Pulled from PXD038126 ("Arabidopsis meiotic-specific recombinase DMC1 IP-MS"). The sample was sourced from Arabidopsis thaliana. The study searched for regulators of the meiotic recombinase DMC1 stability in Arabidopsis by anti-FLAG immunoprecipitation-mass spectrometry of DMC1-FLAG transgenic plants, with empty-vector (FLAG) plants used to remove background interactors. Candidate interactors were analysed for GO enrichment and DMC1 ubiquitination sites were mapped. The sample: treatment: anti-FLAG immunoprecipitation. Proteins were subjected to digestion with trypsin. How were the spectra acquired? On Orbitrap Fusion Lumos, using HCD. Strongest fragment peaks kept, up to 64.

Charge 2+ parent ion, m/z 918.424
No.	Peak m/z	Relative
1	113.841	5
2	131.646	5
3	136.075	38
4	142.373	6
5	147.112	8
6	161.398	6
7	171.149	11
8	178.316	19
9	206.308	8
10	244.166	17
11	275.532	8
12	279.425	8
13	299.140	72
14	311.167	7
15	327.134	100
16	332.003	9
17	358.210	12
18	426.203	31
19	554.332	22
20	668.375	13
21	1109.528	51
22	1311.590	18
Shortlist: {"YYVVSDPNDDNPVNPK": 0.99}
PTMs: none
Formula: C81H118N20O29
Theoretical neutral mass: 1834.8374 Da
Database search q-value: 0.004
Stretches of unproven order: S5-D6, P7-D10, P12-V13
Peak labels: 147.112 [y(1)], 244.166 [y(2)], 358.210 [y(3)], 554.332 [y(5)], 668.375 [y(6)], 1109.528 [y(10)], 1311.590 [y(12)], 327.134 [b(2)], 426.203 [b(3)], 299.140 [a(2)], 136.075 [imm Y]